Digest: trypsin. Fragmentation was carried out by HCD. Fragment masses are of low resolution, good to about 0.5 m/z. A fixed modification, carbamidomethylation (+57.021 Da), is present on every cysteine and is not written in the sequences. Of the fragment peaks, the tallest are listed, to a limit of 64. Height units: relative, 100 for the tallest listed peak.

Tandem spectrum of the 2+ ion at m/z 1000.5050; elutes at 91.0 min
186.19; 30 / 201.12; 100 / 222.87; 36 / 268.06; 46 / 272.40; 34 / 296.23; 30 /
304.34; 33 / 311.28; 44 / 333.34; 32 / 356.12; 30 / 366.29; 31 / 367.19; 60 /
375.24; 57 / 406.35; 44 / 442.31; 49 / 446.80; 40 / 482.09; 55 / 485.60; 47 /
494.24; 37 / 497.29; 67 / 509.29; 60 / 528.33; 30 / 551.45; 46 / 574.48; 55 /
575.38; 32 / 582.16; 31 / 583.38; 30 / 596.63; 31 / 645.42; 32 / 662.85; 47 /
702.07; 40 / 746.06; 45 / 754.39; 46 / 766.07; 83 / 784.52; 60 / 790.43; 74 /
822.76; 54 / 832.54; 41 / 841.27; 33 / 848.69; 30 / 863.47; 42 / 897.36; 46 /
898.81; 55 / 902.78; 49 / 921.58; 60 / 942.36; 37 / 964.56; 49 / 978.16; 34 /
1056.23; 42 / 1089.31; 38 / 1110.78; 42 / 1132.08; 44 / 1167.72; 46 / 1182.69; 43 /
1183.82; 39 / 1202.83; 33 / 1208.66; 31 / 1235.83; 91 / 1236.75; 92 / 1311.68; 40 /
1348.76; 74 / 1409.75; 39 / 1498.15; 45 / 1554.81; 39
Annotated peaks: 375.24 y3 +IDK; 645.42 y6 +QAA; 1235.83 y12; 1348.76 y13 +I; 201.12 b2 +EA; 186.19 b4^2 +LG; 822.76 b9; 1554.81 b16; 296.23 b3-H2O
First choice: EALGPALIGMDASEQAAIDK [fairly confident, 90%]
Modified residues: none
Elemental formula: C85H142N22O31S
Monoisotopic mass: 1998.9932 Da
Precursor error: +1.1 ppm
Intensity explained: 17%
Protein: Enolase (eno, Q9RR60)
Precursor neutral mass: 1998.995 Da
Order taken from the database: E1-A2, L3-G4, P5-L7, M10-E14, Q15-A16, I18-K20